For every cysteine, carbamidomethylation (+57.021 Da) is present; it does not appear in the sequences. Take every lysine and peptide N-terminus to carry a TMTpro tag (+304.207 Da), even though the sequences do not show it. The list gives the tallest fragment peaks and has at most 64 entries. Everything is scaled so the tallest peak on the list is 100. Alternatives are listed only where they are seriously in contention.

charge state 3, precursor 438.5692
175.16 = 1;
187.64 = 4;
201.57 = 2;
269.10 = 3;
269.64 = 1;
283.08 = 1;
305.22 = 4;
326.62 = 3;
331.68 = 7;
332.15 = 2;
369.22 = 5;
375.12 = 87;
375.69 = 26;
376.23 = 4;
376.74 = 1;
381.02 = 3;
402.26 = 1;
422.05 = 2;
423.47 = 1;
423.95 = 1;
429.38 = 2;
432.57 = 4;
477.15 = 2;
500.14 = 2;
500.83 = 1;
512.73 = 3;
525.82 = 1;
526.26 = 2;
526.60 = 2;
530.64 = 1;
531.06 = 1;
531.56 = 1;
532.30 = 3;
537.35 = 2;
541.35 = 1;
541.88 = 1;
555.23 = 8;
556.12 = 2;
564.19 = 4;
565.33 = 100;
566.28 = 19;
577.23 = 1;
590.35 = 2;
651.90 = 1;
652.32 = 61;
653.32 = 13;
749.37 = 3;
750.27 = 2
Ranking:
1. PYPPGEHGR (0.99)
PTMs: only the fixed ones
Elemental formula: C53[13C]7H89N15[15N]2O16
Monoisotopic mass: 1312.6849 Da
Matched intensity: 77%
Bonds covered: 4 of 8
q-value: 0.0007
Taxon: Streptomyces formicae
Precursor neutral mass: 1312.686 Da
Residues the ladder does not order: P1-Y2, G5-E6, H7-R9
Marked peaks: b_2 (565.33) | y_7^2 (375.12) | y_6 (652.32) | b_2 13C (566.28) | y_6 13C (653.32) | y_5 (555.23) | y_3 (369.22) | p-18^3 (432.57) | y_5-18^2 (269.10) | y_6^2 (326.62) | y_7 (749.37) | a_2 (537.35) | y_7 13C (750.27) | y_5 13C (556.12)

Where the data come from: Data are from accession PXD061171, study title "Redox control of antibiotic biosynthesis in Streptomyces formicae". Species sampled: Streptomyces formicae. Recorded for this sample: material: whole-cell biomass; medium: SFM agar; time: 5 days growth. Digestion: trypsin. Peptides were fragmented with CID and the spectra were recorded on Orbitrap Eclipse. Fragments were measured at unit resolution, so match them within 0.5 m/z.